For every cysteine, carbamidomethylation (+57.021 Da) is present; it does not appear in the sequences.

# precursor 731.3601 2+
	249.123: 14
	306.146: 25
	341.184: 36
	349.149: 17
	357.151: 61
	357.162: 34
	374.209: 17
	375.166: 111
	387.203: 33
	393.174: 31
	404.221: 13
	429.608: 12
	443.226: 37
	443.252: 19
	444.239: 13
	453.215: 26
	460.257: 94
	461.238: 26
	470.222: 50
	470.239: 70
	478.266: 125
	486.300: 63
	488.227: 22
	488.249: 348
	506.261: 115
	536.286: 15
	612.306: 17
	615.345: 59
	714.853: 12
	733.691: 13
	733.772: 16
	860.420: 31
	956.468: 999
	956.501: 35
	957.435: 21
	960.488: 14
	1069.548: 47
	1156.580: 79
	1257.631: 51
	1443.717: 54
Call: GFTSLPEDEPTLR
P(correct): 99%
Calculated monoisotopic mass: 1460.7147 Da | Explained intensity: 74% | Bonds covered: 6 of 12 | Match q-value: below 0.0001 | Observed mass: 1460.706 Da
Matched peaks:
m/z 249.123: int FT
m/z 306.146: b3
m/z 375.166: b4-H2O
m/z 393.174: b4
m/z 470.222: y8-NH3++
m/z 478.266: a5
m/z 486.300: y4
m/z 488.249: b5-H2O
m/z 506.261: b5
m/z 615.345: y5
m/z 956.468: y8
m/z 1069.548: y9
m/z 1156.580: y10
m/z 1257.631: y11

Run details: In terms of species, the sample is from Caulobacter vibrioides NA1000. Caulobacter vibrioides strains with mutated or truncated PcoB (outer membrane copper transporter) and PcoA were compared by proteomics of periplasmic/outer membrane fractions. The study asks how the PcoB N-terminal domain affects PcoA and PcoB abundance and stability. Digestion of the proteins employed trypsin. The instrument used was timsTOF Pro.